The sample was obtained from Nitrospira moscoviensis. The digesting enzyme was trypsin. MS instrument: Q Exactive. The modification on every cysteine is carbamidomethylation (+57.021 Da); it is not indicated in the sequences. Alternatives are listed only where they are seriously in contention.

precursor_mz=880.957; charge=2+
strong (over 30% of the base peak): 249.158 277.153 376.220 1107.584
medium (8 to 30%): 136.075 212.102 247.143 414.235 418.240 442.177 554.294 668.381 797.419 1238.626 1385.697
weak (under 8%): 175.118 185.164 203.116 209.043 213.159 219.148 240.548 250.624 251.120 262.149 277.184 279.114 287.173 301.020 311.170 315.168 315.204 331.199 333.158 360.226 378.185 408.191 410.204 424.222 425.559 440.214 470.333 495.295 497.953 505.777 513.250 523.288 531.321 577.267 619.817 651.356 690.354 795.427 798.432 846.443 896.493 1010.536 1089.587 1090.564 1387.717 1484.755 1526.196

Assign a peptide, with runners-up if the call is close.
YLVFMPNVEHIGVSR
Estimated confidence: 99%

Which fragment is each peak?
175.12 → y1
262.15 → y2
418.24 → y4
531.32 → y5
668.38 → y6
797.42 → y7
896.49 → y8
1010.54 → y9
505.78 → y9++
1107.58 → y10
554.29 → y10++
1238.63 → y11
619.82 → y11++
1385.70 → y12
1484.76 → y13
277.15 → b2
376.22 → b3
523.29 → b4
651.36 → y6-NH3
1089.59 → y10-H2O
1090.56 → y10-NH3
249.16 → a2
495.30 → a4
185.16 → int. LV-CO
212.10 → int. PN
213.16 → int. LV
219.15 → int. VF-CO
247.14 → int. VF
251.12 → int. FM-CO
279.11 → int. FM
311.17 → int. PNV
360.23 → int. LVF
378.19 → int. VFM
440.21 → int. PNVE
577.27 → int. PNVEH
690.35 → int. PNVEHI
136.08 → imm. Y